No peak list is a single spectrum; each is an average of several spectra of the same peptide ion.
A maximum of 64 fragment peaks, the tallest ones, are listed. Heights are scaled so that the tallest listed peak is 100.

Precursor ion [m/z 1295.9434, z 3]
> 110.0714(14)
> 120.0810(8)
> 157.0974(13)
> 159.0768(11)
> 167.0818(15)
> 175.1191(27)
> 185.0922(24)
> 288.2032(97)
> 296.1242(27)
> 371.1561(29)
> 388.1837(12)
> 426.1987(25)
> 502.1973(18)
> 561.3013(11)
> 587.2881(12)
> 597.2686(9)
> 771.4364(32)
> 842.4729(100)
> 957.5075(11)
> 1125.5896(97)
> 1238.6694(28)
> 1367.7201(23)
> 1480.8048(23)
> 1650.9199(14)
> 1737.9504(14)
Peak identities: {"175.1191": "y1 +R", "288.2032": "y2 +I", "561.3013": "y5 +GTD", "771.4364": "y7 +PI", "842.4729": "y8 +A", "957.5075": "y9 +D", "1125.5896": "y11 +PA", "1238.6694": "y12 +L", "1367.7201": "y13 +E", "1480.8048": "y14 +I", "1650.9199": "y16 +GI", "1737.9504": "y17 +S", "371.1561": "b4", "159.0768": "a2", "157.0974": "internal PS-CO", "167.0818": "internal PS-H2O", "185.0922": "internal PS", "502.1973": "internal PSEGM", "110.0714": "H immonium", "120.0810": "F immonium"}
Potential peptides:
#1 GEPSEGMLC(cam)SFSELGISDDHSGIIELPADAPIGTDIR - 90%
Modified residues: carbamidomethylation on C9; Protein: Phenylalanine--tRNA ligase beta subunit (pheT, P07395); Taxon: Escherichia coli; Order taken from the database: G1-S4, E5-H20, G22-I23, P27-A28, P31-I32, G33-D35

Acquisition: In terms of species, the sample is from Escherichia coli. Frag. method: HCD.